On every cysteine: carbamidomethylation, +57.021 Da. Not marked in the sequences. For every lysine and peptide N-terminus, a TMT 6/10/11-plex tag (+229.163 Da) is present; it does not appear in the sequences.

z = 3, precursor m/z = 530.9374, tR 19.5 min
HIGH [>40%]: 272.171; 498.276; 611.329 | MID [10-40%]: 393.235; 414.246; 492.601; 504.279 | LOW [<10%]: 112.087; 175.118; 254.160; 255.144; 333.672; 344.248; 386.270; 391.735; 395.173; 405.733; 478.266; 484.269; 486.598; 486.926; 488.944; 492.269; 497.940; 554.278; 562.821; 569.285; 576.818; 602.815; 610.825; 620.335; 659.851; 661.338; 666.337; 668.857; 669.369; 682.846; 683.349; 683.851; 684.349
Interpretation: RMPGRPPMS[Phospho]PR
Estimated probability: 99%
Modifications: phosphorylation on S9
Calculated monoisotopic mass: 1589.7887 Da
Precursor mass error: +1.1 ppm
Intensity explained: 64%
Protein match: Zinc finger CCCH domain-containing protein 18 (zc3h18, Q1LUE5)
Observed mass: 1589.790 Da
Interpreted peaks: Imm-R-NH3 112.087, y1 175.118, y2-H2O 254.160, y2-NH3 255.144, y2 272.171, y6-H3PO4^2 333.672, b1 386.270, b5-NH3^2 405.733, b5^2 414.246, parent-H3PO4^3 498.276, y10-H3PO4^2 554.278, y5-H3PO4 569.285, b8^2 576.818, b9-H3PO4^2 611.329, b10-H3PO4^2 659.851, y6-H3PO4 666.337

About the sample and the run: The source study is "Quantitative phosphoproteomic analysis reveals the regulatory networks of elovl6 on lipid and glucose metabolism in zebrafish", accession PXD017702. Taxonomy: Danio rerio. Conditions of this sample: material: liver; extract: IMAC phosphopeptide enrichment; tmt mix: wild type and elovl6 knockout livers. The enzyme used for digestion was trypsin. MS2 spectra: HCD, acquired on Q Exactive Plus.